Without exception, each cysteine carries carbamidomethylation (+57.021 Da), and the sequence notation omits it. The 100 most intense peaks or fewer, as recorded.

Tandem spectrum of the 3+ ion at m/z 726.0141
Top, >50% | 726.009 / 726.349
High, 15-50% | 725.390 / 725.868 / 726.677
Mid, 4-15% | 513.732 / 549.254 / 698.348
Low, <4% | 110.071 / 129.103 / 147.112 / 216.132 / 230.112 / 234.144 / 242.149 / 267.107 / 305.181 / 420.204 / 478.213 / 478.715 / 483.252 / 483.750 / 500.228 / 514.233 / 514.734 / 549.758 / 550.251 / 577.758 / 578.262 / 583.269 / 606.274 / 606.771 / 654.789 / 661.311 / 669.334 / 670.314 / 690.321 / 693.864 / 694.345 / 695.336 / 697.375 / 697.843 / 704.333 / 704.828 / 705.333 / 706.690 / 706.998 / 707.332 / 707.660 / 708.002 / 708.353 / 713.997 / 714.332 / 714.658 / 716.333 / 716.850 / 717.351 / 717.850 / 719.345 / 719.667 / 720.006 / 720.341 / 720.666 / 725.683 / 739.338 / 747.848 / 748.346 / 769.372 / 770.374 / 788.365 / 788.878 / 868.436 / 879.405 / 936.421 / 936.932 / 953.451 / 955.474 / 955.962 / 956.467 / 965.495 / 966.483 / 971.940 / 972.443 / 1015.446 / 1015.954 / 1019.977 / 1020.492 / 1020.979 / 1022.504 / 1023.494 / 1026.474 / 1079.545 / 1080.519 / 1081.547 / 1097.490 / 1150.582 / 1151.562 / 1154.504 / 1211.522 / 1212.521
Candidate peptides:
  HEVRSWCAAGGPVSVYDASK	confident, 99%
Molecular formula: C94H142N28O30S
Theoretical neutral mass: 2175.0167 Da
Mass error: +1.7 ppm
Share of listed intensity explained: 72%
Bonds covered: 15 of 19
Measured neutral mass: 2175.020 Da
Stretches of unproven order: V3-C7
Marked peaks: 147.11 = y_1; 234.14 = y_2; 305.18 = y_3; 420.20 = y_4; 583.27 = y_5; 769.37 = y_7; 868.44 = y_8; 965.50 = y_9; 483.25 = y_9(2+); 1022.50 = y_10; 1079.55 = y_11; 1150.58 = y_12; 955.47 = y_18(2+); 1019.98 = y_19(2+); 267.11 = b_2; 478.21 = b_7(2+); 1026.47 = b_8; 513.73 = b_8(2+); 1097.49 = b_9; 549.25 = b_9(2+); 1154.50 = b_10; 577.76 = b_10(2+); 1211.52 = b_11; 606.27 = b_11(2+); 654.79 = b_12(2+); 704.33 = b_13(2+); 747.85 = b_14(2+); 936.42 = b_17(2+); 971.94 = b_18(2+); 1015.45 = b_19(2+); 129.10 = y_1-H2O; 216.13 = y_2-H2O; 695.34 = b_13-H2O(2+); 739.34 = b_14-NH3(2+); 788.37 = b_15-H2O(2+); 788.88 = b_15-NH3(2+); 720.01 = precursor-H2O(3+); 726.01 = precursor(3+); 110.07 = Imm-H; 478.72 = b_7(2+) 13C; 483.75 = y_9(2+) 13C; 514.23 = b_8(2+) 13C; 514.73 = b_8(2+) 13C2; 549.76 = b_9(2+) 13C; 578.26 = b_10(2+) 13C; 606.77 = b_11(2+) 13C; 720.34 = precursor-H2O(3+) 13C; 726.35 = precursor(3+) 13C; 726.68 = precursor(3+) 13C2; 748.35 = b_14(2+) 13C; 770.37 = y_7 13C; 972.44 = b_18(2+) 13C; 1015.95 = b_19(2+) 13C; 1212.52 = b_11 13C

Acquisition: Conditions of this sample: run type: standard. Fragmented by HCD. The peptides are synthetic standards.